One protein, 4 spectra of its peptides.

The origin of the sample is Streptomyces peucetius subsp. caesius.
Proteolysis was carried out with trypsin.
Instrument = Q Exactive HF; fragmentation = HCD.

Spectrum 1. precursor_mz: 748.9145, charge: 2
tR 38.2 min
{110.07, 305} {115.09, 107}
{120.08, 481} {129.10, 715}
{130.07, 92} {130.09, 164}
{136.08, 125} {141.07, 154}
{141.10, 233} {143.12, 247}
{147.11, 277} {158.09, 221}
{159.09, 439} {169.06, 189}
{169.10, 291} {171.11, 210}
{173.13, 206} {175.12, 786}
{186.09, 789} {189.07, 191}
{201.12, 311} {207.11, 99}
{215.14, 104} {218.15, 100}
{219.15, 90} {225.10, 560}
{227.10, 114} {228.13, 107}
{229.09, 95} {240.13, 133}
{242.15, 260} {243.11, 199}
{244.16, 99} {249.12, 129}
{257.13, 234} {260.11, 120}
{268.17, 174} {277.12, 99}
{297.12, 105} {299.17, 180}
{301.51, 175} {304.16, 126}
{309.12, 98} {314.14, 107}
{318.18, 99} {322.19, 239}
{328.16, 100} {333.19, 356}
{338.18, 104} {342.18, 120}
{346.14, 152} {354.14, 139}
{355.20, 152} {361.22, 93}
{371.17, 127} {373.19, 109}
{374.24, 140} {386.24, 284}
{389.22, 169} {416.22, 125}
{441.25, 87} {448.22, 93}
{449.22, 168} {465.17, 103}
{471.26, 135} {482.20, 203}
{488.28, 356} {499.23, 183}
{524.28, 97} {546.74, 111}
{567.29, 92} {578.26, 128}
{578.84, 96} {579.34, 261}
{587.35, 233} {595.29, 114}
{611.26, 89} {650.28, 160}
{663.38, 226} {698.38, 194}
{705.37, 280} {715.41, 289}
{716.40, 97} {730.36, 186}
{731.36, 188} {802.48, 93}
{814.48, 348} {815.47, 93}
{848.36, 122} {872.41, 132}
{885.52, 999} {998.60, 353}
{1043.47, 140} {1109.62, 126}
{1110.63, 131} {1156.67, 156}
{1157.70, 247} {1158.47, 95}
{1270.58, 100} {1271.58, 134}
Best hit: ANANQIAVQVNNLK (confidence 0.99)
Fragment matches: 885.52 y(8) | 186.09 b(2) | 129.10 y(1)-H2O | 488.28 y(4) | 998.60 y(9) | 814.48 y(7) | 715.41 y(6) | 147.11 y(1) | 257.13 b(3) | 587.35 y(5) | 158.09 a(2) | 482.20 b(5)-NH3 | 698.38 y(6)-NH3 | 169.06 b(2)-NH3 | 499.23 b(5) | 299.17 internal AVQ | 130.09 y(1)-NH3 | 374.24 y(3) | 354.14 b(4)-NH3 | 471.26 y(4)-NH3 | 1110.63 y(10)-NH3 M+1 | 371.17 b(4) | 1109.62 y(10)-NH3 | 342.18 internal QVN | 595.29 b(6)-NH3 | 328.16 internal VNN | 441.25 internal VQVN

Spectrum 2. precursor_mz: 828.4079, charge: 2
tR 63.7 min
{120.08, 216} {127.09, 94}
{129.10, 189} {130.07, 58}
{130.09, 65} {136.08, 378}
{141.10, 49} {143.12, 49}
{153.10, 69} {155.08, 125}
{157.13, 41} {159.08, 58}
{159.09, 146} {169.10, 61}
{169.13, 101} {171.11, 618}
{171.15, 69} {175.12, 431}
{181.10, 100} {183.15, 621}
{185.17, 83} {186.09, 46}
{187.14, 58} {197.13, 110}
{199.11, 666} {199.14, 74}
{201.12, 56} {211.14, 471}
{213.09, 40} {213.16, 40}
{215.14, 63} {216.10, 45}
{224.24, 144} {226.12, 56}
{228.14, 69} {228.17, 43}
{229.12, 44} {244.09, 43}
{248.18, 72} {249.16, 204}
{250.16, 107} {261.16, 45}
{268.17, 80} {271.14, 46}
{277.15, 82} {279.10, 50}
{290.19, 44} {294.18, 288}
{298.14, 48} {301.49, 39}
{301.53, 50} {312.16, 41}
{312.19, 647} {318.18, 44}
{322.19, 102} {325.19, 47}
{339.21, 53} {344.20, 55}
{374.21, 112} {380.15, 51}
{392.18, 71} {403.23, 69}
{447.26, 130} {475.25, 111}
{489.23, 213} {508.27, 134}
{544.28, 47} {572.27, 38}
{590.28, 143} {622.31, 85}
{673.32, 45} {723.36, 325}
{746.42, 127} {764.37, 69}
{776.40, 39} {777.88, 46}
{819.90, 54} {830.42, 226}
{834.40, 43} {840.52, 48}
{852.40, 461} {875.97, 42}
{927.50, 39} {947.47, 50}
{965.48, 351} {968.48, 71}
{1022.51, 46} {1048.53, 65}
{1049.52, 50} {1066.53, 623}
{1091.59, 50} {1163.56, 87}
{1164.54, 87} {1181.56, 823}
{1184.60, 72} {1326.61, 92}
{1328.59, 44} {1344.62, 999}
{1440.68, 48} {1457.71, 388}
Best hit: TPLYDTLETNWFR (confidence 0.99)
Fragment matches: 1344.62 y(10) | 1181.56 y(9) | 199.11 b(2) | 312.19 b(3) | 1066.53 y(8) | 183.15 internal PL-CO | 171.11 a(2) | 211.14 internal PL | 852.40 y(6) | 175.12 y(1) | 1457.71 y(11) | 136.08 imm Y | 965.48 y(7) | 723.36 y(5) | 294.18 b(3)-H2O | 120.08 imm F | 489.23 internal PLYD | 249.16 internal LY-CO | 159.09 imm W | 590.28 b(5) | 508.27 y(3) | 447.26 a(4) | 374.21 internal PLY | 475.25 b(4) | 197.13 internal TL-H2O | 322.19 y(2) | 181.10 b(2)-H2O | 1326.61 y(10)-H2O | 1164.54 y(9)-NH3 | 1163.56 y(9)-H2O | 622.31 y(4) | 277.15 internal LY | 392.18 internal LYD | 1048.53 y(8)-H2O | 215.14 internal TL | 187.14 internal TL-CO | 819.90 precursor-NH3^2 | 380.15 internal YDT | 279.10 internal YD | 947.47 y(7)-H2O | 1440.68 y(11)-NH3 | 777.88 y(12)^2 | 216.10 internal TN | 673.32 b(6)-H2O | 834.40 y(6)-H2O

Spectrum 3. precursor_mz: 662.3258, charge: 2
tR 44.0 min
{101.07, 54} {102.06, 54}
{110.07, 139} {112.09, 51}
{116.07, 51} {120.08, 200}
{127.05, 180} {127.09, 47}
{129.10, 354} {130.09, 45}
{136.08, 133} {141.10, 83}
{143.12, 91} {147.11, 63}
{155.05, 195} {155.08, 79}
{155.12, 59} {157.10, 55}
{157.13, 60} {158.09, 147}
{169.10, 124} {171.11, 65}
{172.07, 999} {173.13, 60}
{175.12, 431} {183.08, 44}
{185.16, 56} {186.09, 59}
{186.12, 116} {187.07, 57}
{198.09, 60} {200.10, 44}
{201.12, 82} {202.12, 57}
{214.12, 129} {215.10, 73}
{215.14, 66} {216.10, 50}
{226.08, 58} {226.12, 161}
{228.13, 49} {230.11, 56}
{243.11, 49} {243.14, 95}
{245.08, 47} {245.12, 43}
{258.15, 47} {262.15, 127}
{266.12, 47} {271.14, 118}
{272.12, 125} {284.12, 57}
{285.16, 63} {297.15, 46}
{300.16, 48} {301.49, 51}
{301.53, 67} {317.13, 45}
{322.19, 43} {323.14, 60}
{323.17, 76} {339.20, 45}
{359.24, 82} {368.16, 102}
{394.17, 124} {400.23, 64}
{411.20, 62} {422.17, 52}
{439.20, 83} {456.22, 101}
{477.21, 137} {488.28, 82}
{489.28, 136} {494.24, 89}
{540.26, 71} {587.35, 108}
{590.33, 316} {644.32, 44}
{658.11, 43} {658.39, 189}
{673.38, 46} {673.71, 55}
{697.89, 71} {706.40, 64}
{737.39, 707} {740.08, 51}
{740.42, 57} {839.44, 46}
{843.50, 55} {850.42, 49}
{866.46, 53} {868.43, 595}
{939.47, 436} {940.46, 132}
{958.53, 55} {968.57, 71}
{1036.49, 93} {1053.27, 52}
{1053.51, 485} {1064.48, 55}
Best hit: GNVNAMFTNLSR (confidence 0.90)
Fragment matches: 172.07 b(2) | 737.39 y(6) | 868.43 y(7) | 1053.51 y(9) | 939.47 y(8) | 175.12 y(1) | 590.33 y(5) | 120.08 imm F | 155.05 b(2)-NH3 | 158.09 y(1)-NH3 | 489.28 y(4) | 214.12 internal NV | 262.15 y(2) | 271.14 b(3) | 186.12 internal NV-CO | 368.16 b(4)-NH3 | 456.22 b(5) | 243.14 a(3) | 1036.49 y(9)-NH3 | 439.20 b(5)-NH3 | 201.12 internal LS | 285.16 internal VNA | 173.13 internal LS-CO | 198.09 internal TN-H2O | 186.09 internal NA | 112.09 imm R-NH3 | 216.10 internal TN | 228.13 internal NL | 850.42 y(7)-H2O | 317.13 internal NAM | 245.12 y(2)-NH3

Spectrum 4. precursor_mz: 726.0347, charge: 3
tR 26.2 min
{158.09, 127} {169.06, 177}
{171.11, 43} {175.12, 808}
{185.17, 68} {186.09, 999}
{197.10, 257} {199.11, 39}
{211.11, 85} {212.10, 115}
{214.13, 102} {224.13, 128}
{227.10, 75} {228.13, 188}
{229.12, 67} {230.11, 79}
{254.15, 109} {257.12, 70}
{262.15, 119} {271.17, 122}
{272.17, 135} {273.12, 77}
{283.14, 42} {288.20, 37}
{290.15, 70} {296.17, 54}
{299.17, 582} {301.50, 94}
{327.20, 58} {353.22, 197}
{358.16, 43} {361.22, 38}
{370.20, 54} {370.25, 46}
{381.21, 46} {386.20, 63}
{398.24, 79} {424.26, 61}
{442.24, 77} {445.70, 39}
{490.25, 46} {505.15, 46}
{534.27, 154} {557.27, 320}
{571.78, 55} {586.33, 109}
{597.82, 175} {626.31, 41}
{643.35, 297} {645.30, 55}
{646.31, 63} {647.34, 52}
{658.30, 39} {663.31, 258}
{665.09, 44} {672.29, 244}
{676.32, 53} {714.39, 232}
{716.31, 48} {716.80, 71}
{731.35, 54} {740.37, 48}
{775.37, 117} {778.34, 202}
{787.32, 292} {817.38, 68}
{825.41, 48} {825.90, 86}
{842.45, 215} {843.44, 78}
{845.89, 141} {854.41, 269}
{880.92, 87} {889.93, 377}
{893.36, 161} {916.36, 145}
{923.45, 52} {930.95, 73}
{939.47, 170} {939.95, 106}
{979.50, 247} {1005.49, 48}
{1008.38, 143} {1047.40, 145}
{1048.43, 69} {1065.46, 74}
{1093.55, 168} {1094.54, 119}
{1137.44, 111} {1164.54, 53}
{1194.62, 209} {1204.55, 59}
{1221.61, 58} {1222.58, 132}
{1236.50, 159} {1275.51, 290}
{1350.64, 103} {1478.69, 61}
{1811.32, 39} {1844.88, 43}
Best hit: ANLVAGTAQEQNHQAGPQVSR (confidence 0.99)
Fragment matches: 186.09 b(2) | 175.12 y(1) | 299.17 b(3) | 889.93 y(17)^2 | 643.35 y(6) | 854.41 y(16)^2 | 979.50 y(9) | 714.39 y(7) | 842.45 y(8) | 228.13 internal NL | 169.06 b(2)-NH3 | 939.47 y(18)^2 | 1093.55 y(10) | 845.89 y(16)-NH3^2 | 158.09 a(2) | 271.17 a(3) | 262.15 y(2) | 775.37 y(14)^2 | 212.10 internal AGT-H2O | 586.33 y(5) | 1350.64 y(12) | 880.92 y(17)-H2O^2 | 825.90 y(15)^2 | 230.11 internal AGT | 398.24 b(4) | 930.95 y(18)-NH3^2 | 257.12 internal QAG | 817.38 y(15)-NH3^2 | 1478.69 y(13) | 1221.61 y(11) | 327.20 internal NLV | 731.35 y(13)-NH3^2 | 825.41 y(8)-NH3 | 381.21 b(4)-NH3 | 171.11 internal VA | 283.14 internal GPQ | 626.31 y(6)-NH3 | 361.22 y(3)

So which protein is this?
histidine kinase (OGH68_26245, A0ABY6IC89).

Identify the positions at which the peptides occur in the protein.
ANANQIAVQVNNLK (203-216), GNVNAMFTNLSR (510-521), TPLYDTLETNWFR (1091-1103), ANLVAGTAQEQNHQAGPQVSR (1183-1203).

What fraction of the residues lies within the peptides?
Covered residues: 60/1243 (5%).